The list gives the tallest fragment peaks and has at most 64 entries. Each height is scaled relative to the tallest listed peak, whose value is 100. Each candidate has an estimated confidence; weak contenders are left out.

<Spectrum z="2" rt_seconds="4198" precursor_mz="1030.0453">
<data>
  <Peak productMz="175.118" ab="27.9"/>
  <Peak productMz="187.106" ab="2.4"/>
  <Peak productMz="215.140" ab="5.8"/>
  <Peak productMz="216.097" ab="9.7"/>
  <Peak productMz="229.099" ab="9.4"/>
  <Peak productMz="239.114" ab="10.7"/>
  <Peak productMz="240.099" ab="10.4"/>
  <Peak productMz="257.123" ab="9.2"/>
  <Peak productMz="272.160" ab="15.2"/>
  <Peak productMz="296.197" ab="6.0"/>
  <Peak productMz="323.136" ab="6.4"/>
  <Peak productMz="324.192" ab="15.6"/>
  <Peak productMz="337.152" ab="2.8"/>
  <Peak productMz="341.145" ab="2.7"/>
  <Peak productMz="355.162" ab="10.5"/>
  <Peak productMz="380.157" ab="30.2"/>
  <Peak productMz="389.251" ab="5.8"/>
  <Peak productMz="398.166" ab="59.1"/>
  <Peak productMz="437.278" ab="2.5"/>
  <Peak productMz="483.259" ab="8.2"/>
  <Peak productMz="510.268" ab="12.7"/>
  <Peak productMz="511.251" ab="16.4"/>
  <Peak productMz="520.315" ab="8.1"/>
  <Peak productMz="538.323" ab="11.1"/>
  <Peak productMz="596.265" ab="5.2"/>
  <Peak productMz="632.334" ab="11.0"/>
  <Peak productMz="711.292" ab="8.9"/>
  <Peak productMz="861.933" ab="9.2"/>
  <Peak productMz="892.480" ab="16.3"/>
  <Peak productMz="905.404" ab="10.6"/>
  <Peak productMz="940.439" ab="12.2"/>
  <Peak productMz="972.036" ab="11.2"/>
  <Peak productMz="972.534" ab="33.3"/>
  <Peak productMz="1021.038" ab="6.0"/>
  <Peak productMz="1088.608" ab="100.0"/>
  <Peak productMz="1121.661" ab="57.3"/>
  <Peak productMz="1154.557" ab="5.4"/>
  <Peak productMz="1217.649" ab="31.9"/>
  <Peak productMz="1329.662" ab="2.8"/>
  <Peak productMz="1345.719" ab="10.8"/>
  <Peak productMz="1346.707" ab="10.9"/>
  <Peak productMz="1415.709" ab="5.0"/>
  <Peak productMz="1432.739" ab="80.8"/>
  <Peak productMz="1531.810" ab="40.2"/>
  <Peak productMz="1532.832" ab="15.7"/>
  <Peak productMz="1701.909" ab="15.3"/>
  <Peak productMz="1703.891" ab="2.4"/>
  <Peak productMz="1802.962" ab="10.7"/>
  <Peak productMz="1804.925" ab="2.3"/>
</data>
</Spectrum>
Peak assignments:
- 175.118: y1
- 389.251: y3
- 632.334: y5
- 892.480: y7
- 1088.608: y9
- 1217.649: y10
- 1345.719: y11
- 1432.739: y12
- 1531.810: y13
- 1701.909: y15
- 1802.962: y16
- 257.123: b2
- 1415.709: y12-NH3
- 239.114: b2-H2O
- 240.099: b2-NH3
- 341.145: b3-NH3
- 398.166: b4-NH3
- 510.268: b5-H2O
- 511.251: b5-NH3
- 1021.038: parent-H2O 2+
- 187.106: internal VS
- 215.140: internal TI
- 216.097: internal SQ
- 272.160: internal TGL
- 337.152: internal QEP-H2O
- 355.162: internal QEP
Putative peptide: QQTGLVSQEPVLFNETIR (0.99)
Molecular formula: C90H147N25O30
Theoretical neutral mass: 2058.0746 Da
Cleavages seen: 11 of 17
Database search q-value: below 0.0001
Precursor neutral mass: 2058.076 Da
Residues whose order the peaks leave open: G4-L5, P10-V11, L12-F13, N14-E15, T16-I17

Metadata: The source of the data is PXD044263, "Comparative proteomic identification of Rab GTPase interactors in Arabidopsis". Origin (species): Arabidopsis thaliana. Experimental condition: strain: Col-0; material: roots; treatment: naphthyl acetic acid; dose: 5 µM; time: 3 days after treatment (17 days growth); medium: 0.3x Murashige and Skoog, 1% sucrose, liquid; extract: anti-GFP co-immunoprecipitation of crosslinked microsomes. Enzyme used for proteolysis: trypsin. MS used: Q Exactive.